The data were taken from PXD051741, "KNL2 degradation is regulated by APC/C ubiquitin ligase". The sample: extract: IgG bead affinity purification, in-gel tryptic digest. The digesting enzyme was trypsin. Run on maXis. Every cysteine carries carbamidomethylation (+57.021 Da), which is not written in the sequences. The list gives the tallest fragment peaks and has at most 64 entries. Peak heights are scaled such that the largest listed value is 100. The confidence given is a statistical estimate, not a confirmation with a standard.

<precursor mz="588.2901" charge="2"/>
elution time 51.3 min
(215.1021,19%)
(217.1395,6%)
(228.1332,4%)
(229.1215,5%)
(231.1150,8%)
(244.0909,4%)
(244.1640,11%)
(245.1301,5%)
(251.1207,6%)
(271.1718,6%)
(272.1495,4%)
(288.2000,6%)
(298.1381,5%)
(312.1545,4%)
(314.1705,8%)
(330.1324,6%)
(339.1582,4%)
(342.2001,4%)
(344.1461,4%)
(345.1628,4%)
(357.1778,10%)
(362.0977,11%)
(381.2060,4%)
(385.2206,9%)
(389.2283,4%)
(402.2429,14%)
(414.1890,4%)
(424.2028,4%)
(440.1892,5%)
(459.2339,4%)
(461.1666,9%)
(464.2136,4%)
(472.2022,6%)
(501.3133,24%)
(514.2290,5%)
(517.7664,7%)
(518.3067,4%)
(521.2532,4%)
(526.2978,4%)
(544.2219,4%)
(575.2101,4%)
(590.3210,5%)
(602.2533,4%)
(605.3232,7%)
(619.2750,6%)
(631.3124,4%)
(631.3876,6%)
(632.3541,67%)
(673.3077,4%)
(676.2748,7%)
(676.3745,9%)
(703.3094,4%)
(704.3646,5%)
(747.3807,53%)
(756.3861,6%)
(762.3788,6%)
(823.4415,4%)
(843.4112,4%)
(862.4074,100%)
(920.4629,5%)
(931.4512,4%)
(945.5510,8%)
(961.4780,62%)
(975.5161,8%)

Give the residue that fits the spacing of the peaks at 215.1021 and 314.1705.
With a residue mass of 99.0684, valine (V) matches the gap of 99.0684.

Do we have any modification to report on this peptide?
No reportable modification.

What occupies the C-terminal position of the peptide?
The residue is arginine (R).

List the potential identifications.
DVVDDMVNIR
Confidence in the match: secure
Alternatives: none close

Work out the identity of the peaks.
288.2000 is y2+; 402.2429 is y3+; 501.3133 is y4+; 632.3541 is y5+; 747.3807 is y6+; 862.4074 is y7+; 961.4780 is y8+; 215.1021 is b2+; 314.1705 is b3+; 544.2219 is b5+; 385.2206 is y3-NH3+; 228.1332 is NI internal; 231.1150 is MV internal; 461.1666 is VDDM internal

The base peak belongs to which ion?
At m/z 862.4074: y7+, corresponding to the last 7 residues (DDMVNIR), charge 1+.

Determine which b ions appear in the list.
b2, b3 and b5.

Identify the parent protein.
DExH-box ATP-dependent RNA helicase DExH12 (BRR2A, Q9SYP1), residues 80 to 89; number of other genes with the same peptide: 3.